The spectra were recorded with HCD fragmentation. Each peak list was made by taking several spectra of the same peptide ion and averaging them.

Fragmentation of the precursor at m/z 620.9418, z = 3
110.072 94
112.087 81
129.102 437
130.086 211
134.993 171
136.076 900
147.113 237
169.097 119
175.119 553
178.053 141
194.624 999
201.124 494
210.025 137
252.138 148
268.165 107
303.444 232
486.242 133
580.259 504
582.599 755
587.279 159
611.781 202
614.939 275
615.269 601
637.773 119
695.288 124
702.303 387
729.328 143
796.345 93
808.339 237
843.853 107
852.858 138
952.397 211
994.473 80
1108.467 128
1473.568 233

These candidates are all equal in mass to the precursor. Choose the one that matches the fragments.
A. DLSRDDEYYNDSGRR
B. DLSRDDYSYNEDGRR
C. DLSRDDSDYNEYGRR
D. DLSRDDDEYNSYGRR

B, i.e. DLSRDDYSYNEDGRR.

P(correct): 0.99
Peak labels: 112.087 (immonium R-NH3), 136.076 (immonium Y), 175.119 (y1+), 194.624 (y3++), 201.124 (a2+), 252.138 (y4++), 486.242 (y4-NH3+), 580.259 (y9++), 582.599 (y14+++), 587.279 (b5+), 614.939 (parent-H2O+++), 615.269 (parent-H2O+++ 13C), 637.773 (y10++), 695.288 (y11++), 702.303 (b6+), 729.328 (y6-NH3+), 808.339 (y13-NH3++), 843.853 (b14++), 952.397 (b8+), 1473.568 (b12+)